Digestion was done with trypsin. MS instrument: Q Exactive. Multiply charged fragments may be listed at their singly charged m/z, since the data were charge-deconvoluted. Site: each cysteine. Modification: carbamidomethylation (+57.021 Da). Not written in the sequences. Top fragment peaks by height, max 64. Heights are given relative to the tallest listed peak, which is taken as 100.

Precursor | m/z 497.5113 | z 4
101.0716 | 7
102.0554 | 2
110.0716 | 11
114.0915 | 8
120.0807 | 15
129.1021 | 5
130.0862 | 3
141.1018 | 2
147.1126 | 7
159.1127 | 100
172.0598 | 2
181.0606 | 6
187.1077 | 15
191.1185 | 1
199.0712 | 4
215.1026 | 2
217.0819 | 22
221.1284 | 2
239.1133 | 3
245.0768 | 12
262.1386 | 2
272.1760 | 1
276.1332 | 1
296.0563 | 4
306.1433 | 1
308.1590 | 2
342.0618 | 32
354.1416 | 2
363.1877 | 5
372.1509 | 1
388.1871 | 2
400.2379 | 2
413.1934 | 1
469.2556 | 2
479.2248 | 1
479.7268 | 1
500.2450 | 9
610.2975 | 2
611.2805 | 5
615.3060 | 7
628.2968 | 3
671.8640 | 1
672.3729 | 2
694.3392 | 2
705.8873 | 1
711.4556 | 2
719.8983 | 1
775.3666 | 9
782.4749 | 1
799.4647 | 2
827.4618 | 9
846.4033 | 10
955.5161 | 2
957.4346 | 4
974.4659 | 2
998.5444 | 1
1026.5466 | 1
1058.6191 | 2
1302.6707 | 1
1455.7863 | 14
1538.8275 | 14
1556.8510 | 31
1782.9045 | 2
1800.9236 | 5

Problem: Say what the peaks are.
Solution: {"147.1126": "y1 +K", "262.1386": "y2 +D", "363.1877": "y3 +T", "500.2450": "y4 +H", "628.2968": "y5 +Q", "775.3666": "y6 +F", "388.1871": "y6(2+)", "846.4033": "y7 +A", "974.4659": "y8 +Q", "671.8640": "y11(2+) +RLV", "1455.7863": "y12 +L", "1556.8510": "y13 +T", "1800.9236": "y15 +DE", "187.1077": "b2 +SV", "129.1021": "y1-H2O", "130.0862": "y1-NH3", "610.2975": "y5-H2O", "611.2805": "y5-NH3", "306.1433": "y5-NH3(2+)", "957.4346": "y8-NH3", "479.2248": "y8-NH3(2+)", "719.8983": "y12-NH3(2+)", "1538.8275": "y13-H2O", "1782.9045": "y15-H2O", "159.1127": "a2", "199.0712": "internal TD-H2O", "215.1026": "internal VD", "217.0819": "internal TD", "239.1133": "internal HT", "245.0768": "internal DE", "276.1332": "internal FQ", "354.1416": "internal HTD", "413.1934": "internal FQH", "101.0716": "imm(Q)", "102.0554": "imm(E)", "110.0716": "imm(H)", "120.0807": "imm(F)", "479.7268": "y8-NH3(2+) isotope"}

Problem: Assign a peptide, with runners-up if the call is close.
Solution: SVDETLRLVQAFQHTDK (prob. 99%)

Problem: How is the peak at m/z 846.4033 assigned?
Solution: For m/z 846.4033, the assignment is y7: the last 7 residues (AFQHTDK), charge 1+.

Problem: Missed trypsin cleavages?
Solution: 1, after R7.

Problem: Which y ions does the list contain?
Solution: y1, y2, y3, y4, y5, y6, y7, y8, y11, y12, y13 and y15.

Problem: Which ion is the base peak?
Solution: mz=159.1127; ion=a2; description=the first 2 residues (SV), charge 1+, minus CO